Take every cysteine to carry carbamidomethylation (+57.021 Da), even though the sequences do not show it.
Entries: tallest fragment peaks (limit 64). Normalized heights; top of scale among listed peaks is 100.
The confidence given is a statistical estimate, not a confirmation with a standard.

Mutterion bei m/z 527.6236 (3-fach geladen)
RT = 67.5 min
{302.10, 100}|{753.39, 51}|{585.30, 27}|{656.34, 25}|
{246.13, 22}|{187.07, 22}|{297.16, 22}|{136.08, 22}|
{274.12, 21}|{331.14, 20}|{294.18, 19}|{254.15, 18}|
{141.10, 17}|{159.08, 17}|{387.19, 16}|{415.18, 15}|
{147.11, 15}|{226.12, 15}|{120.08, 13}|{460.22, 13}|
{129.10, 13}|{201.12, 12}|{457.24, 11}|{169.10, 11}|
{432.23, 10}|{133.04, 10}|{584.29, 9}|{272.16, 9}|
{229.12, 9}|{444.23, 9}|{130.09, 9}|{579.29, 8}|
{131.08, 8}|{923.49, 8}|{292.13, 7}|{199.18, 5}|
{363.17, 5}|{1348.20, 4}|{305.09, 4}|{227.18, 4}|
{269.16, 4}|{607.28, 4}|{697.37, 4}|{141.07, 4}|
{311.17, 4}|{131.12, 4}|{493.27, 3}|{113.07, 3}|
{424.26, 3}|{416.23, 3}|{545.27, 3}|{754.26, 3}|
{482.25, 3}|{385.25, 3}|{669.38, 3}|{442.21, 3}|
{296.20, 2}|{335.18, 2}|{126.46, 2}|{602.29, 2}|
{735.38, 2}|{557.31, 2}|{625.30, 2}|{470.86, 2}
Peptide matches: {"GTIICIGLPAGAYFK": "99%"}
Mods: only the fixed ones
Precursor mass error: +3.6 ppm
Cleavages seen: 11 of 14
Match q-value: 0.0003
Source protein: alcohol dehydrogenase (SMACR_02442, A0A8S8ZTK0)
Position in protein: 269-283
Organism: Sordaria macrospora
Measured neutral mass: 1579.849 Da
Stretches of unproven order: G1-T2, G7-L8, G11-A12
Annotation: 753.39 [y7], 585.30 [y5], 656.34 [y6], 297.16 [internal-PAGA], 136.08 [immonium Y], 331.14 [internal-CIG], 294.18 [y2], 254.15 [b3-H2O], 159.08 [b2], 147.11 [y1], 226.12 [internal-PAG], 120.08 [immonium F], 460.22 [internal-PAGAY], 129.10 [y1-H2O], 457.24 [y3], 133.04 [immonium C(cam)], 272.16 [b3], 444.23 [internal-ICIG], 130.09 [y1-NH3], 131.08 [a2], 923.49 [y9], 292.13 [internal-GAY], 363.17 [internal-AGAY], 607.28 [internal-PAGAYF], 697.37 [b7-H2O], 141.07 [b2-H2O], 545.27 [b5], 385.25 [b4]

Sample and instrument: The sample under study is from Sordaria macrospora. Conditions of this sample: genotype: wild type; medium: SWG medium. Protease: trypsin. MS instrument: Q Exactive HF | fragmentation: HCD.